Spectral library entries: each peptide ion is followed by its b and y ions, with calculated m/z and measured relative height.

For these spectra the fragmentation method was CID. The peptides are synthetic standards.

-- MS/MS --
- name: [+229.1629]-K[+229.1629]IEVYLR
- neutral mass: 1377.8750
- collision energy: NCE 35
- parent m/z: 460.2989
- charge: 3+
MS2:
175.119(12) [y1]
294.218(9) [b1(2+)]
350.760(7) [b2(2+)]
415.281(34) [b3(2+)]
464.815(18) [b4(2+)]
546.347(100) [b5(2+)]
550.335(13) [y4]
602.889(57) [b6(2+)]
679.377(5) [y5]
792.461(6) [y6]
1091.687(1) [b5]

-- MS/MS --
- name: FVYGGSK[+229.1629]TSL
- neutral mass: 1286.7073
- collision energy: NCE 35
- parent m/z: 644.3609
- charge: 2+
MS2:
219.134(6) [y2]
247.144(5) [b2]
320.182(3) [y3]
410.207(5) [b3]
411.250(2) [y6(2+)]
439.761(2) [y7(2+)]
467.229(3) [b4]
484.774(5) [b7(2+)]
521.293(100) [y8(2+)]
524.250(3) [b5]
535.298(15) [b8(2+)]
570.827(4) [y9(2+)]
578.814(27) [b9(2+)]
611.282(6) [b6]
677.440(6) [y4]
764.472(4) [y5]
821.493(8) [y6]
878.514(21) [y7]
968.540(9) [b7]
1041.578(15) [y8]
1069.588(1) [b8]

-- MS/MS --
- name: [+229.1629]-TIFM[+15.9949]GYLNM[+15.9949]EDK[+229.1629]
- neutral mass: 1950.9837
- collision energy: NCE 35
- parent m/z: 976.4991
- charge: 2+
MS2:
331.218(18) [b1]
376.276(100) [y1]
444.302(36) [b2]
491.303(18) [y2]
591.370(27) [b3]
620.345(9) [y3]
738.406(18) [b4]
767.381(9) [y4]
795.427(9) [b5]
881.424(27) [y5]
958.491(36) [b6]
994.508(18) [y6]
1071.575(18) [b7]
1157.571(9) [y7]
1185.618(9) [b8]
1214.592(27) [y8]
1508.696(9) [y10]
1576.723(27) [b11]

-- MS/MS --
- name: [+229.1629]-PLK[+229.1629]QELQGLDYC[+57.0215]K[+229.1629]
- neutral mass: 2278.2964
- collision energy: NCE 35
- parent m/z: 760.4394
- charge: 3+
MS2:
376.276(27) [y1]
399.286(12) [b3(2+)]
440.307(9) [b2]
463.315(16) [b4(2+)]
464.244(1) [y5(2+)]
527.837(71) [b5(2+)]
536.306(33) [y2]
556.784(2) [y7(2+)]
584.379(56) [b6(2+)]
613.326(4) [y8(2+)]
648.408(72) [b7(2+)]
676.919(73) [b8(2+)]
677.847(4) [y9(2+)]
699.370(96) [y3]
733.461(56) [b9(2+)]
741.877(16) [y10(2+)]
790.974(100) [b10(2+)]
797.565(5) [b3]
814.397(54) [y4]
872.506(15) [b11(2+)]
920.506(12) [y11(2+)]
925.624(4) [b4]
927.481(13) [y5]
952.521(21) [b12(2+)]
977.048(6) [y12(2+)]
984.502(59) [y6]
1054.666(17) [b5]
1112.561(10) [y7]
1167.750(7) [b6]
1225.645(15) [y8]
1295.809(4) [b7]
1352.830(4) [b8]
1354.687(4) [y9]
1465.914(2) [b9]
1482.746(4) [y10]
1580.941(5) [b10]
1744.005(1) [b11]

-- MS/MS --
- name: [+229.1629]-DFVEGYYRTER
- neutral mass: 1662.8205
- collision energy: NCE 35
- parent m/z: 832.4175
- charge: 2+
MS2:
345.197(10) [b1]
405.209(2) [y3]
472.733(6) [y7(2+)]
492.266(5) [b2]
591.334(6) [b3]
630.317(3) [b8(2+)]
660.323(100) [y10(2+)]
680.840(2) [b9(2+)]
720.377(28) [b4]
724.374(2) [y5]
745.362(22) [b10(2+)]
777.398(3) [b5]
940.461(3) [b6]
944.458(19) [y7]
1073.501(2) [y8]
1103.525(3) [b7]
1259.626(3) [b8]
1319.638(7) [y10]
1489.716(14) [b10]

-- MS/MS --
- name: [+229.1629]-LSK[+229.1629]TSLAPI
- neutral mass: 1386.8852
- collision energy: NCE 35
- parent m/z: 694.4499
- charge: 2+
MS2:
229.155(7) [y2]
300.192(2) [y3]
343.254(44) [b1]
430.286(2) [b2]
444.800(5) [b4(2+)]
479.810(3) [y7(2+)]
488.316(14) [b5(2+)]
500.308(1) [y5]
523.326(9) [y8(2+)]
544.858(38) [b6(2+)]
580.376(77) [b7(2+)]
601.356(3) [y6]
628.903(30) [b8(2+)]
888.592(2) [b4]
958.613(2) [y7]
975.624(2) [b5]
1045.646(100) [y8]
1088.708(3) [b6]
1159.745(21) [b7]

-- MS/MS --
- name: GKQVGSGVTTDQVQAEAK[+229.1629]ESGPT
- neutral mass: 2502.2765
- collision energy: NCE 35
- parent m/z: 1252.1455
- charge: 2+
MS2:
515.762(3) [b11(2+)]
629.325(1) [b13(2+)]
693.355(1) [b14(2+)]
728.873(1) [b15(2+)]
814.442(21) [b9]
847.472(16) [y6]
895.952(1) [y15(2+)]
915.489(12) [b10]
918.509(38) [y7]
945.486(3) [y16(2+)]
973.997(2) [y17(2+)]
1007.542(47) [b18(2+)]
1017.513(2) [y18(2+)]
1030.516(100) [b11]
1046.024(3) [y19(2+)]
1047.552(18) [y8]
1072.063(72) [b19(2+)]
1115.579(45) [b20(2+)]
1118.589(27) [y9]
1144.090(45) [b21(2+)]
1158.575(31) [b12]
1159.587(6) [y21(2+)]
1192.616(14) [b22(2+)]
1223.635(4) [y22(2+)]
1257.643(9) [b13]
1345.716(7) [y11]
1385.702(19) [b14]
1456.739(29) [b15]
1473.775(41) [y12]
1585.782(23) [b16]
1588.802(10) [y13]
1656.819(12) [b17]
1689.849(13) [y14]

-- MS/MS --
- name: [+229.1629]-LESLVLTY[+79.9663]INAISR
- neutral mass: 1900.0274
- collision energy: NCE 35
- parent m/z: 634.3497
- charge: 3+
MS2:
262.151(29) [y2]
337.203(1) [y6(2+)]
343.254(3) [b1]
375.235(23) [y3]
446.272(13) [y4]
458.718(8) [y7(2+)]
472.297(7) [b2]
509.242(45) [y8(2+)]
559.329(15) [b3]
560.315(39) [y5]
565.784(100) [y9(2+)]
615.318(11) [y10(2+)]
671.860(11) [y11(2+)]
672.413(32) [b4]
673.399(39) [y6]
715.376(4) [y12(2+)]
771.481(96) [b5]
779.897(3) [y13(2+)]
884.565(40) [b6]
916.429(24) [y7]
985.613(5) [b7]
1017.477(16) [y8]
1130.561(5) [y9]
1228.643(3) [b8]
1229.629(1) [y10]

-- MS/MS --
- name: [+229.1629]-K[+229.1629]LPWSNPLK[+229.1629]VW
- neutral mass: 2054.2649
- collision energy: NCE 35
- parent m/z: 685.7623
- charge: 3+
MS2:
294.218(5) [b1(2+)]
350.760(11) [b2(2+)]
399.286(1) [b3(2+)]
436.284(5) [y5(2+)]
492.326(24) [b4(2+)]
493.305(3) [y6(2+)]
535.842(17) [b5(2+)]
536.821(12) [y7(2+)]
587.428(11) [b1]
592.863(100) [b6(2+)]
629.861(15) [y8(2+)]
641.390(17) [b7(2+)]
661.423(16) [y3]
697.932(5) [b8(2+)]
700.512(12) [b2]
734.929(1) [y10(2+)]
774.508(7) [y4]
797.565(8) [b3]
871.560(47) [y5]
876.561(3) [b9(2+)]
983.644(3) [b4]
985.603(8) [y6]
1070.676(3) [b5]
1072.635(11) [y7]
1184.719(9) [b6]
1355.767(5) [y9]